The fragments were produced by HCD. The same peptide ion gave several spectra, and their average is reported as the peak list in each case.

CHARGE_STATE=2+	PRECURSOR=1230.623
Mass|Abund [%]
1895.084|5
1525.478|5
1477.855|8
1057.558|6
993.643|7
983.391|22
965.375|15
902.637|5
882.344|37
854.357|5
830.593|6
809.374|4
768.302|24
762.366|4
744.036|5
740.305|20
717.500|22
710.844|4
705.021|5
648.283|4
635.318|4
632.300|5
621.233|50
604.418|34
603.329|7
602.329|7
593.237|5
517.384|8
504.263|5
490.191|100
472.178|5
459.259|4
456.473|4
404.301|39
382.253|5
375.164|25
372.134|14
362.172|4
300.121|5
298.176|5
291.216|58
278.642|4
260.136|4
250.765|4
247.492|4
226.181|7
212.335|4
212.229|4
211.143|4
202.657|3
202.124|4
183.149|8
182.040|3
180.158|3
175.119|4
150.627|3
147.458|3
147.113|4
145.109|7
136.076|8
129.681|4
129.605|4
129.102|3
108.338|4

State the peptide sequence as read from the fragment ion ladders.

The precursor m/z of 1230.623 at charge 2+ translates to a neutral mass of 2459.231 Da.

Start at 19.018 (water plus a proton) and follow the y series from the C-terminus:
y1 291.216: +272.198 = K(+144.10)
y2 404.301: +113.085 = L/I
y3 517.384: +113.083 = L/I
y4 604.418: +87.034 = S
y5 717.500: +113.082 = L/I
y6 830.593: +113.093 = L/I
y7 993.643: +163.050 = Y
y? 1477.855: +484.212 = a stretch that the mass alone does not identify
From the final y ion to the whole peptide (MH+): 982.38 = a stretch that the mass alone does not identify

b series | from N-terminus | start H+ (1.007):
b1 260.136: +259.129 = D with the terminal +144.10
b2 375.164: +115.028 = D
b3 490.191: +115.027 = D
b4 621.233: +131.042 = M
b5 768.302: +147.069 = F
b6 882.344: +114.042 = N
b7 983.391: +101.047 = T

So far the sequence reads [iTRAQ4plex]-DDDMFNT(484.212 Da)YLLSLLK[iTRAQ4plex], with masses in place of the unread parts. L is written for L/I.

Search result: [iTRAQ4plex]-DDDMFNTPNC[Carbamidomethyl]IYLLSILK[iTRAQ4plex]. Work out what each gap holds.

PNC[Carbamidomethyl]I weighs 484.210, for the gap of 484.212.
Total: 2459.232 Da calculated, 2459.231 Da from the precursor.

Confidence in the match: 0.99
Fragment annotation:
136.076  imm Y
145.109  cleaved tag
260.136  b1
291.216  y1
372.134  PNC[Carbamidomethyl] internal
375.164  b2
404.301  y2
472.178  b3-H2O
490.191  b3
517.384  y3
593.237  a4
604.418  y4
621.233  b4
648.283  PNC[Carbamidomethyl]IY internal
717.500  y5
740.305  a5
768.302  b5
830.593  y6
854.357  a6
882.344  b6
965.375  b7-H2O
983.391  b7
993.643  y7
1477.855  y11